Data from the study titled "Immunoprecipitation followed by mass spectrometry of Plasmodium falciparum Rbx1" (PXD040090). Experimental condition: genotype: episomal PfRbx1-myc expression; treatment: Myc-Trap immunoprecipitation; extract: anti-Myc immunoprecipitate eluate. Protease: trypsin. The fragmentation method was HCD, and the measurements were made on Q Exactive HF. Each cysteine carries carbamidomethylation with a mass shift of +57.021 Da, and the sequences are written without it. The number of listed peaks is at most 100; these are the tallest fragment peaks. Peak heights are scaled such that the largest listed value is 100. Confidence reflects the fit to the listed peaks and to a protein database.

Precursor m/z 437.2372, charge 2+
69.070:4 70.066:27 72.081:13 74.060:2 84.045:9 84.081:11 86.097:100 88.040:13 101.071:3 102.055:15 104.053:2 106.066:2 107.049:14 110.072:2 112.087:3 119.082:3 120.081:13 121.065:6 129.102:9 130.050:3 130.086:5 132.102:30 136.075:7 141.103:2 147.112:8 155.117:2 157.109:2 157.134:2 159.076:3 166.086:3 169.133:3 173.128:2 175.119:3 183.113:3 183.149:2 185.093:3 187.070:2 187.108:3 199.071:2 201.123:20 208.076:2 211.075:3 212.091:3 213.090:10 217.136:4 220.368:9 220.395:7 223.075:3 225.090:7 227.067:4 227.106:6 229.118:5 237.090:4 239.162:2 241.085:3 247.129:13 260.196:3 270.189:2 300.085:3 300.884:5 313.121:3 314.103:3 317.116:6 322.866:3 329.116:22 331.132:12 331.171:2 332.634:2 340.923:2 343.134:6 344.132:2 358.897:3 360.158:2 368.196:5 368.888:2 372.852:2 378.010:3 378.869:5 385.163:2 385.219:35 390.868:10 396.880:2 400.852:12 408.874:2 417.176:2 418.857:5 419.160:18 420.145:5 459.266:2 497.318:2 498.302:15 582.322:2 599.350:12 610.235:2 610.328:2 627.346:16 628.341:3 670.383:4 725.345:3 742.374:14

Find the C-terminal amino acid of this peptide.
Leucine or isoleucine, i.e. L/I.

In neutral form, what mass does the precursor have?
The calculation (m/z − 1.00728) × 2 returns 872.460 Da.

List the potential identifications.
RLDIEDI
Estimated probability: 98%

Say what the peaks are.
y1 = 132.10 | y2 = 247.13 | b2 = 270.19 | b3 = 385.22 | b4 = 498.30 | b5 = 627.35 | b6 = 742.37 | y2-H2O = 229.12 | b3-NH3 = 368.20 | b6-NH3 = 725.35 | a5 = 599.35 | E-H2O immonium = 84.05 | L/I immonium = 86.10 | D immonium = 88.04 | E immonium = 102.06 | R-NH3 immonium = 112.09

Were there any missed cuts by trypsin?
1 found, after R1.